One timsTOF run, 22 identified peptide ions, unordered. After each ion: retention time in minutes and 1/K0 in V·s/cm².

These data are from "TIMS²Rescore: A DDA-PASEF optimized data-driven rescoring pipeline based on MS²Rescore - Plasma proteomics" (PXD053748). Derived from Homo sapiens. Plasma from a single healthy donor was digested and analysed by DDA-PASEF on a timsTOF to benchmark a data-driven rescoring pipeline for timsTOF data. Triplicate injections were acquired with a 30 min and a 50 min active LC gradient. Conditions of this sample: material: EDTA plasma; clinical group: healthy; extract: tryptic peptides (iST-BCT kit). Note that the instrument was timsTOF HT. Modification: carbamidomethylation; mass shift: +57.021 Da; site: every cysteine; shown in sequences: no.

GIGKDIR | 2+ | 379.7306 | 9.3 min | 0.741
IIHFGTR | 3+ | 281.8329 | 16.1 min | 0.657
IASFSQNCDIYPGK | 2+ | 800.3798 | 21.9 min | 1.036
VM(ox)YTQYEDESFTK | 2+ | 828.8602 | 20.2 min | 1.040
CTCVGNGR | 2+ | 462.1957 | 6.8 min | 0.779
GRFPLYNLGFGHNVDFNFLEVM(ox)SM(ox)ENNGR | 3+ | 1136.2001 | 31.8 min | 1.089
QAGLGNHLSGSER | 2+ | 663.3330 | 11.8 min | 0.916
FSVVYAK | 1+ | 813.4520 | 19.3 min | 1.144
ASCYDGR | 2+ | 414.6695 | 7.2 min | 0.735
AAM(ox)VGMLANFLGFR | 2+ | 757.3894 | 32.9 min | 1.008
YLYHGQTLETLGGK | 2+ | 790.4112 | 20.9 min | 1.034
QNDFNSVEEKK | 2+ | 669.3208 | 11.6 min | 0.931
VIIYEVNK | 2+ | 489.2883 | 21.3 min | 0.817
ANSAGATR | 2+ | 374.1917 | 2.5 min | 0.718
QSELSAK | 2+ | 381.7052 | 8.3 min | 0.744
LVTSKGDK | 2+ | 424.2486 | 3.6 min | 0.785
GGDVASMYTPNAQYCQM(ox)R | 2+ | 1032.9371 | 20.4 min | 1.118
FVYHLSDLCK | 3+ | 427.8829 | 22.5 min | 0.775
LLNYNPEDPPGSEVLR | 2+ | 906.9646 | 26.5 min | 1.098
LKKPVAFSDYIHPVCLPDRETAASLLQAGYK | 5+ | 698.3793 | 28.9 min | 0.945
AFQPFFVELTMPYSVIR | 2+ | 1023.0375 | 33.7 min | 1.210
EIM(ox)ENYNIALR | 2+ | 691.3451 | 22.8 min | 0.948